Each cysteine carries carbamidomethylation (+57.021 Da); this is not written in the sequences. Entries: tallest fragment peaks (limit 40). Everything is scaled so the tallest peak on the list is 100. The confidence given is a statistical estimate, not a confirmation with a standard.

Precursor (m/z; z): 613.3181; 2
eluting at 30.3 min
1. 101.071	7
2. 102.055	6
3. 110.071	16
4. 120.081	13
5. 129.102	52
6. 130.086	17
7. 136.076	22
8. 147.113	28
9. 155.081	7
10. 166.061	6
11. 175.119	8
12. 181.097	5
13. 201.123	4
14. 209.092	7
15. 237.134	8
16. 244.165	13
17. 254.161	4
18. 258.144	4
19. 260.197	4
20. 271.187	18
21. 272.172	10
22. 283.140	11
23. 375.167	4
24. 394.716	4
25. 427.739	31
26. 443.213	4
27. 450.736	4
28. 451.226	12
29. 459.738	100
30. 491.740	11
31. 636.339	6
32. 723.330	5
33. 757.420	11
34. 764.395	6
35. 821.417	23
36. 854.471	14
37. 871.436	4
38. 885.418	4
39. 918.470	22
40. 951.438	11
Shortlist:
* (pyro)-QPVPGQQM(ox)TLK, 0.99
Matched intensity: 67%
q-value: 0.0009
Protein: Complement C3 (C3, P01024)
Neutral mass: 1224.622 Da
Explained peaks: 147.113: y1 | 260.197: y2 | 636.339: y5 | 764.395: y6 | 821.417: y7 | 918.470: y8 | 459.738: y8^2+ | 209.092: b2 | 129.102: y1-H2O | 130.086: y1-NH3 | 757.420: y7-CH4SO | 854.471: y8-CH4SO | 427.739: y8-CH4SO^2+ | 450.736: y8-H2O^2+ | 451.226: y8-NH3^2+ | 181.097: a2 | 155.081: internal PG | 283.140: internal PGQ | 101.071: immonium Q

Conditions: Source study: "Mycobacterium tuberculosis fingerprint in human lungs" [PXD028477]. Organisms in this study: Homo sapiens and Mycobacterium tuberculosis H37Rv. Recorded for this sample: material: exhaled breath condensate; extract: total protein, trypsin digest. Cleaved with trypsin. The experiment used Q Exactive HF-X as its mass spectrometer.